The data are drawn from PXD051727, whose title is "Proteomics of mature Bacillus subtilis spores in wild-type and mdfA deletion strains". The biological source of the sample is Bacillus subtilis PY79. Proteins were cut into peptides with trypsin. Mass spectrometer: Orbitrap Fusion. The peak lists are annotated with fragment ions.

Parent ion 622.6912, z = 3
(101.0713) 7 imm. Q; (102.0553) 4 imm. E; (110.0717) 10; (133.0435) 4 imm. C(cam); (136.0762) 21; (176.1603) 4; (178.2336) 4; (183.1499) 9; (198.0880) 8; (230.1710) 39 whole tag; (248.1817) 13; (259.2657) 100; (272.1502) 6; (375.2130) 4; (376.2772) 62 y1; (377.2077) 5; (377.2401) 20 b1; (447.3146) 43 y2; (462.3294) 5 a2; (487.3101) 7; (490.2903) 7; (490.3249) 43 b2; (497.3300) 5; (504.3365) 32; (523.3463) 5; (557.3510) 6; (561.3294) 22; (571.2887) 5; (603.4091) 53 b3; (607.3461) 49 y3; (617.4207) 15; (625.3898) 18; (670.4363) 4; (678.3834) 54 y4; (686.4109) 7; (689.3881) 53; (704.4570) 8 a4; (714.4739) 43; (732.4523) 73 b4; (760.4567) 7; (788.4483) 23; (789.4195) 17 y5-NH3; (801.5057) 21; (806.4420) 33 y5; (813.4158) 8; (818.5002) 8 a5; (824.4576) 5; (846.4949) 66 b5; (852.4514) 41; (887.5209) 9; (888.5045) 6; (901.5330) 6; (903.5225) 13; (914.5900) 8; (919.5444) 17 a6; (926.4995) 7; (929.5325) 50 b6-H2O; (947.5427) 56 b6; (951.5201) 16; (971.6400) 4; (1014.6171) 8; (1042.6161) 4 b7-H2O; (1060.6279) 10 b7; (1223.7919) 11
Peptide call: (tmt)-FILENTLQAC(cam)AK(tmt)
Estimated confidence: confident
Calculated monoisotopic mass: 1865.0487 Da
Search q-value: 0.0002
Protein match: RsbT co-antagonist protein RsbRB (rsbRB, O34860)
Protein positions: 191-202
Observed mass: 1865.052 Da